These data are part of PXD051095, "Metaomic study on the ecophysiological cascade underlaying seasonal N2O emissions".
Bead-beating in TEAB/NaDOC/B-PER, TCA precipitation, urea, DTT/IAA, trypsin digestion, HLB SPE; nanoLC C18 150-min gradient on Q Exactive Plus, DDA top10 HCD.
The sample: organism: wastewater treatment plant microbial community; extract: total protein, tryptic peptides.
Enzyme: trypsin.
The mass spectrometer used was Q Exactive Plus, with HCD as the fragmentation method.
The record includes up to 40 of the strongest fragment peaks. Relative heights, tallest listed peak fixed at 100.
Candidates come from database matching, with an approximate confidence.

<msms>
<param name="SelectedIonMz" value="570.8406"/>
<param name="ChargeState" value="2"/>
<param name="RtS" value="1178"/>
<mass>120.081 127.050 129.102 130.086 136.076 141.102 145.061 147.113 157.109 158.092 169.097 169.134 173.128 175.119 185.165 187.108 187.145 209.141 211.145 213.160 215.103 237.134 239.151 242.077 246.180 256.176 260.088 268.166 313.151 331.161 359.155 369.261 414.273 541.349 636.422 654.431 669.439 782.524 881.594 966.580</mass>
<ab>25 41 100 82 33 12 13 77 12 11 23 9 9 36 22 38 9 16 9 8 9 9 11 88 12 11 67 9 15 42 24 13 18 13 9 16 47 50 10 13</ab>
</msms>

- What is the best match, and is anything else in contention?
  GSDVIVRPAVK
Assignment confidence: 99%

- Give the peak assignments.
  b2-H2O	127.050
y1-H2O	129.102
y1-NH3	130.086
PA-CO internal	141.102
b2	145.061
y1	147.113
PA internal	169.097
VI-CO internal	185.165
DV-CO internal	187.108
VI internal	213.160
DV internal	215.103
b3-H2O	242.077
y2	246.180
VR internal	256.176
b3	260.088
PAV internal	268.166
a4	331.161
b4	359.155
IVR internal	369.261
y4	414.273
y6	669.439
y7	782.524
y8	881.594